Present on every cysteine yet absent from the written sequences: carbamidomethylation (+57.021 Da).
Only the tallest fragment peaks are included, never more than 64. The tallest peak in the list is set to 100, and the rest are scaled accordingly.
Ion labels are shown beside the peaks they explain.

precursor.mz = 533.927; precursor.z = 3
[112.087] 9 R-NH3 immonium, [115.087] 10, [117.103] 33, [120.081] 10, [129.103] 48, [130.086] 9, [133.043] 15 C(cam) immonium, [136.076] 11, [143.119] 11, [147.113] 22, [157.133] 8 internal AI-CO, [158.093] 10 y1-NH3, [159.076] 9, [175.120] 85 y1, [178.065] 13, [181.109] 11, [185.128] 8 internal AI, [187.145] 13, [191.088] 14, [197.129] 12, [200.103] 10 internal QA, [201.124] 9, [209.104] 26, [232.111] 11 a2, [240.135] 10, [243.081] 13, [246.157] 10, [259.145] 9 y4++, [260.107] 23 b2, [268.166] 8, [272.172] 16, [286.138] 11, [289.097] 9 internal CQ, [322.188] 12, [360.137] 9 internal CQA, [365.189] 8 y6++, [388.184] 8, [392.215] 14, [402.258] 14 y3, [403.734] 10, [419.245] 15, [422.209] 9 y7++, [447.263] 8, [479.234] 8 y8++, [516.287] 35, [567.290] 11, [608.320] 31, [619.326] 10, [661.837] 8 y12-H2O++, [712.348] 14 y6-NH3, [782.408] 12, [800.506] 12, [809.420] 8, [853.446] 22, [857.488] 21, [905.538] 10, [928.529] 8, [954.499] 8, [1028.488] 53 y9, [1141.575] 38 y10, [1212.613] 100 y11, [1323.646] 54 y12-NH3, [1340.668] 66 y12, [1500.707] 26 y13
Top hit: VCQAIANNPDDARR
P(correct): 99%
PTMs: only the fixed ones
Elemental formula: C63H106N24O23S
Calculated mass: 1598.7583 Da
Share of listed intensity explained: 51%
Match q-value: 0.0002
Precursor neutral mass: 1598.759 Da

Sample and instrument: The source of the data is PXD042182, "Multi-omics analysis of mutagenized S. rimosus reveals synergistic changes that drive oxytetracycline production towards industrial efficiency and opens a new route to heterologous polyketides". Species: Streptomyces rimosus subsp. rimosus. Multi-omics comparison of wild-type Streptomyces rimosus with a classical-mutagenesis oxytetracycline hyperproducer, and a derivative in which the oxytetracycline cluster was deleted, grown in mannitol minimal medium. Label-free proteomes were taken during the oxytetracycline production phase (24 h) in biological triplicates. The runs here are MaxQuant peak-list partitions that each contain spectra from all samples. Sample conditions: material: cells. Digested with trypsin. The measurements were made on Q Exactive HF. Fragments with a clear isotope pattern were recalculated as singly charged ions.